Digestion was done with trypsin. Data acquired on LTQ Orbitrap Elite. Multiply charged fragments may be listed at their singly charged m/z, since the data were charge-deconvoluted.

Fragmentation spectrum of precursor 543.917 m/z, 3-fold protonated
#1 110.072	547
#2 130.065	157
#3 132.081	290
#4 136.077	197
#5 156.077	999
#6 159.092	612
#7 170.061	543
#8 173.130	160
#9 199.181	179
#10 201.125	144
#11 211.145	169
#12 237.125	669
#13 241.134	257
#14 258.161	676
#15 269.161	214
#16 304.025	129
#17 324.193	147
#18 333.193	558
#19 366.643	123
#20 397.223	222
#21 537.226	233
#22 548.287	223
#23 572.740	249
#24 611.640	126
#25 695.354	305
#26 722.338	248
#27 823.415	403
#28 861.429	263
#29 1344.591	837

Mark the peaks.
imm(H) 110.072, imm(Y) 136.077, y1 156.077, imm(W) 159.092, VT-CO internal 173.130, VT internal 201.125, a2 258.161, y2 269.161, y8²⁺ 537.226, y9²⁺ 572.740, y12²⁺ 722.338, b7 823.415, y11 1344.591

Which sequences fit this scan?
WVTVAHEDYMELH 0.99

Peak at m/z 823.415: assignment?
What appears at m/z 823.415 is b7, namely the first 7 residues (WVTVAHE), charge 1+.

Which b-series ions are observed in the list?
b7.

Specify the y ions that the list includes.
y1, y2, y8, y9, y11 and y12.